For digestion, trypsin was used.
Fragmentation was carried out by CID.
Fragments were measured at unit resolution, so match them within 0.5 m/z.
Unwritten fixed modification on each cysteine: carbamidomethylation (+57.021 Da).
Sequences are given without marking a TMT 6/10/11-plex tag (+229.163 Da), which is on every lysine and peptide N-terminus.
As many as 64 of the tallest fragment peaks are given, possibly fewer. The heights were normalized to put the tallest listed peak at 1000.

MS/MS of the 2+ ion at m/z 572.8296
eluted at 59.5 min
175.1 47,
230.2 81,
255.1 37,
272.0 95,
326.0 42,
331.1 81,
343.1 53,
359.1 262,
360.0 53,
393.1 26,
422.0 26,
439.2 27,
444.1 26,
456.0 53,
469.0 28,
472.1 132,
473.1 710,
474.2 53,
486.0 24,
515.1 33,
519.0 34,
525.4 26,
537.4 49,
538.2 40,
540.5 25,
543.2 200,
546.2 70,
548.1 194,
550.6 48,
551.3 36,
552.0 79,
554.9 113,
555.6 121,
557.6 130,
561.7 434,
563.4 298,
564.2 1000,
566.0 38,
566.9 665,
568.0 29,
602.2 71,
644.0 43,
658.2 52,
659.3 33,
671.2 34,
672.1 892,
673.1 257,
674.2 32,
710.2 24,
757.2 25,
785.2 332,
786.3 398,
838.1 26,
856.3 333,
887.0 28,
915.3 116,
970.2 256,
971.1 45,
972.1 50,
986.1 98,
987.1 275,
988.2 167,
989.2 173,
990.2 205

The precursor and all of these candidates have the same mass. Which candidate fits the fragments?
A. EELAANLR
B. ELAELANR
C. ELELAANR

Choice B (ELAELANR). Matching the b and y ions to the spectrum gives 6 for A, 11 for B and 9 for C.

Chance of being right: 0.99
Annotated peaks:
175.1 y1
272.0 y2-NH3
331.1 a1
343.1 y3-NH3
359.1 b1
444.1 a2
456.0 y4-NH3
472.1 b2
473.1 y4
474.2 y4 isotope
515.1 a3
543.2 b3
563.4 p-H2O(2+)
602.2 y5
672.1 b4
785.2 b5
786.3 y7
856.3 b6
970.2 b7
971.1 b7 isotope